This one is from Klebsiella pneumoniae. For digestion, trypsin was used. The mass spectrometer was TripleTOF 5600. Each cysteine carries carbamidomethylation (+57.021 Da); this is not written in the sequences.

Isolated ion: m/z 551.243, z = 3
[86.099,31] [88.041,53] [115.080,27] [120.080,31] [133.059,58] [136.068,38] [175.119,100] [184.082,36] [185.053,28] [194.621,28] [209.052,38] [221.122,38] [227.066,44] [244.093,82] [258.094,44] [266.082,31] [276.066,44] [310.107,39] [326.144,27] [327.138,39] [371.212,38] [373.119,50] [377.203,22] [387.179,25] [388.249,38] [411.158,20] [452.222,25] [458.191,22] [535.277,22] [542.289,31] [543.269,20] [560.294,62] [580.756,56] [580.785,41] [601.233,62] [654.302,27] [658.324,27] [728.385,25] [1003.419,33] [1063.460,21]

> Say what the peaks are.
86.099: imm L/I; 120.080: imm F; 175.119: y(1)+; 194.621: y(3)++; 227.066: b(2)-NH3+; 244.093: b(2)+; 276.066: internal CD; 371.212: y(3)-NH3+; 373.119: internal PCD; 388.249: y(3)+; 452.222: y(8)++; 542.289: y(5)-H2O+; 543.269: y(5)-NH3+; 560.294: y(5)+; 580.756: y(10)++; 601.233: internal PCDLD; 654.302: y(11)++; 1063.460: y(9)+

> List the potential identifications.
DQTFPCDLDGDGRR - 99%

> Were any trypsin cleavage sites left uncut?
Number missed: 1, directly after R13.

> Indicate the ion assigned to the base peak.
The ion observed at m/z 175.119 is y(1)+. It represents the last residue (R), charge 1+.

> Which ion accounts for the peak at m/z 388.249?
m/z 388.249 represents y(3)+, namely the last 3 residues (GRR), charge 1+.